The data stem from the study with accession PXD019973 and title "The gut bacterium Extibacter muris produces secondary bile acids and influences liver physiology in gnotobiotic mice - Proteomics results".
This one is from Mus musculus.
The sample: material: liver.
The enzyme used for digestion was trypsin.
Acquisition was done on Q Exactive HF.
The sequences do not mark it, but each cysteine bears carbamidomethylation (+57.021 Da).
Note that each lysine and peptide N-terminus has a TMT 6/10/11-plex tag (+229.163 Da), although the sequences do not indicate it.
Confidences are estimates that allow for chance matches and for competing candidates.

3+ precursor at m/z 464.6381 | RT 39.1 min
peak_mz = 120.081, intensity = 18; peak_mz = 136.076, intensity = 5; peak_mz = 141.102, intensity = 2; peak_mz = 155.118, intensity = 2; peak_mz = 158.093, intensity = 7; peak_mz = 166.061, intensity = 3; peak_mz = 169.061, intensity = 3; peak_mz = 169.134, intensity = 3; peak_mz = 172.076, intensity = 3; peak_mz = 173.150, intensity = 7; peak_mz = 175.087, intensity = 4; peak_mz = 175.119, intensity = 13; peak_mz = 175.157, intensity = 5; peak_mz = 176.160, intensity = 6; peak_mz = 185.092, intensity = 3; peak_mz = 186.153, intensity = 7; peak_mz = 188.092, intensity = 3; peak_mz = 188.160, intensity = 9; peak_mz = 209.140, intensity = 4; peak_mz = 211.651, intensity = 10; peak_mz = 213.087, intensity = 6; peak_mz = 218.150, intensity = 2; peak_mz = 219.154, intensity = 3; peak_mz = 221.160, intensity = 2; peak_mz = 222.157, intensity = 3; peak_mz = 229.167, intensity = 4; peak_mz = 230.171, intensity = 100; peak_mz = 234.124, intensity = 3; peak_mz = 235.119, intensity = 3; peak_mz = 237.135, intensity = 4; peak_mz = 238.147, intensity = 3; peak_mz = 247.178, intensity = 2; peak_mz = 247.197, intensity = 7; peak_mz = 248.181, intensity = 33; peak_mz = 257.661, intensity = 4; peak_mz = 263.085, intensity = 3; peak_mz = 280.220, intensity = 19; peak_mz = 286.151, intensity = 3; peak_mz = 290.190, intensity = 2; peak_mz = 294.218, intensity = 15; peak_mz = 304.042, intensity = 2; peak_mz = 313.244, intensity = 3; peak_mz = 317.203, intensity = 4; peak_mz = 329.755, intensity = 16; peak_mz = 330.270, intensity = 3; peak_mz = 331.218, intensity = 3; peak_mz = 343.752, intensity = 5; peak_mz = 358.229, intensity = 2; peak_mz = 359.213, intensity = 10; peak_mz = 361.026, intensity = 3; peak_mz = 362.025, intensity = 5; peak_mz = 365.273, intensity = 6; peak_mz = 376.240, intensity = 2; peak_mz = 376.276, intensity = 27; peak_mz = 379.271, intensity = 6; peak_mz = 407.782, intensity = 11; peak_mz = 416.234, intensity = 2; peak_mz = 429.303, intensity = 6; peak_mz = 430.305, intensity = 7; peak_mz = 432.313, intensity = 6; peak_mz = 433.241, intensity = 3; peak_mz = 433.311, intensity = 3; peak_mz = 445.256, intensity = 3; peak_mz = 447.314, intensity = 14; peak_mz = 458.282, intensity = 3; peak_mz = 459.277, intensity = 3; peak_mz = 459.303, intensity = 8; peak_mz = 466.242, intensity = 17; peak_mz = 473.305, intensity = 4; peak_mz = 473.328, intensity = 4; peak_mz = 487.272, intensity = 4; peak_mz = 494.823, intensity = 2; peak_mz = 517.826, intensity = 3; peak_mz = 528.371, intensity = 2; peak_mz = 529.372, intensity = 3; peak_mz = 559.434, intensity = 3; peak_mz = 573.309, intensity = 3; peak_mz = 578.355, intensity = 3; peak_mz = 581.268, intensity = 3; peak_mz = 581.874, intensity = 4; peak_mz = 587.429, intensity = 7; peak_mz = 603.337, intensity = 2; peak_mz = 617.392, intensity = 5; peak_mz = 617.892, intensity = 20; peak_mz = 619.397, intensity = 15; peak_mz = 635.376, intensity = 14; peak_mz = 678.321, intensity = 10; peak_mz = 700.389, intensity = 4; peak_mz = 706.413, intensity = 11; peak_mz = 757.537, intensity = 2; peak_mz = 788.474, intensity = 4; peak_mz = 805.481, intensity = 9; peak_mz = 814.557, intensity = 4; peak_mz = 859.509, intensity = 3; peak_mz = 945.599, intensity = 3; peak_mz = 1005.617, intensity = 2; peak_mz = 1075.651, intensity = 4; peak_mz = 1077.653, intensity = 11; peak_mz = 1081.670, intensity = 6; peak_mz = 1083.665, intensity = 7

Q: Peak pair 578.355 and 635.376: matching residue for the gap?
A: That is a gap of 57.021, so it matches glycine (G) (residue mass 57.021).

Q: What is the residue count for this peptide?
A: It contains 7 residues.

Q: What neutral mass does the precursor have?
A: The neutral mass is 1390.892 Da, from (m/z − 1.00728) × 3.

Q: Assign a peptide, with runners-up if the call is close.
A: KVAGMAK (0.99)

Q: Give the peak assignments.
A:
* 230.171 = tag ion
* 376.276 = y1
* 294.218 = b1++
* 447.314 = y2
* 635.376 = y4
* 706.413 = y5
* 407.782 = b4++
* 805.481 = y6
* 587.429 = b1
* 379.271 = b3++
* 429.303 = y2-H2O
* 343.752 = b2++
* 814.557 = b4
* 473.305 = b5++
* 559.434 = a1
* 945.599 = b5
* 578.355 = y3
* 757.537 = b3

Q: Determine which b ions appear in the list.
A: b1, b2, b3, b4 and b5.

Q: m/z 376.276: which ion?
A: Peak m/z 376.276 -> y1: the last residue (K), charge 1+.